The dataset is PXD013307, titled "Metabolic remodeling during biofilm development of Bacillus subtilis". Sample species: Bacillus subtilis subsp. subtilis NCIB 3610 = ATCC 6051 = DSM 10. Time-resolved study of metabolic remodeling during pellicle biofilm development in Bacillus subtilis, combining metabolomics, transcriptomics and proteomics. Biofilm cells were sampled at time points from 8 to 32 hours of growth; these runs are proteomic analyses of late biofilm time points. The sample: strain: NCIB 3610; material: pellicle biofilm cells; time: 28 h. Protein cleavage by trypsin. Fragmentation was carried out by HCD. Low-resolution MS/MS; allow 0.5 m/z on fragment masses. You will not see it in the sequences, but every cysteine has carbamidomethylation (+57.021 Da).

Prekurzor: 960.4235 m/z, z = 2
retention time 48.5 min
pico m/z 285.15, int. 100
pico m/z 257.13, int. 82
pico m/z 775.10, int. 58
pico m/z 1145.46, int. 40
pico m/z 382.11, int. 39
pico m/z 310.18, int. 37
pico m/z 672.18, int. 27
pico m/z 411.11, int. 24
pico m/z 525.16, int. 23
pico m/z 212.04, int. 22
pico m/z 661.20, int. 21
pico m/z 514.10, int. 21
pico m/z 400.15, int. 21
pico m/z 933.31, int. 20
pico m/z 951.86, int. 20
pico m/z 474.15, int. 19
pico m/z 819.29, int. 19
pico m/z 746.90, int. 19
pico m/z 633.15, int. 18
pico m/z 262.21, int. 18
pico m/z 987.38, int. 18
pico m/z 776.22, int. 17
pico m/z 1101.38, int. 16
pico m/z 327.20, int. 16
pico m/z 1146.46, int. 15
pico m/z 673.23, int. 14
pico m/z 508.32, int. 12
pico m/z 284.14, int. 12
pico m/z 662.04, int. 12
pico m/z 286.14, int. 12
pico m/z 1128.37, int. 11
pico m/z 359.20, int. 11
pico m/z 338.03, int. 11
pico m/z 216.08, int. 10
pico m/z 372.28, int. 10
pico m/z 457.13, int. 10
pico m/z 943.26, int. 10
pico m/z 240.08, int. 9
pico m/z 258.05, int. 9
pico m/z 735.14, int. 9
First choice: HFDGGFNPDNFFNTYK
Match confidence: confident
Next best: none in contention
Modifications: none | Backbone bonds with an ion: 12 of 15 | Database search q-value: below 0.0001 | Source protein: SPbeta prophage-derived uncharacterized membrane protein YomJ (yomJ, O31975) | Location: 64-79 | Taxon: Bacillus subtilis | Precursor neutral mass: 1918.832 Da
Fragment annotation: a2+ (257.13); b2+ (285.15); y2+ (310.18); b3-H2O+ (382.11); b3+ (400.15); y3+ (411.11); b4+ (457.13); b5+ (514.10); y4+ (525.16); a6+ (633.15); b6+ (661.20); b6+ iso1 (662.04); y5+ (672.18); y5+ iso1 (673.23); b7+ (775.10); b7+ iso1 (776.22); y6+ (819.29); y7+ (933.31); b9+ (987.38); b10+ (1101.38); y9-NH3+ (1128.37); y9+ (1145.46); y9+ iso1 (1146.46)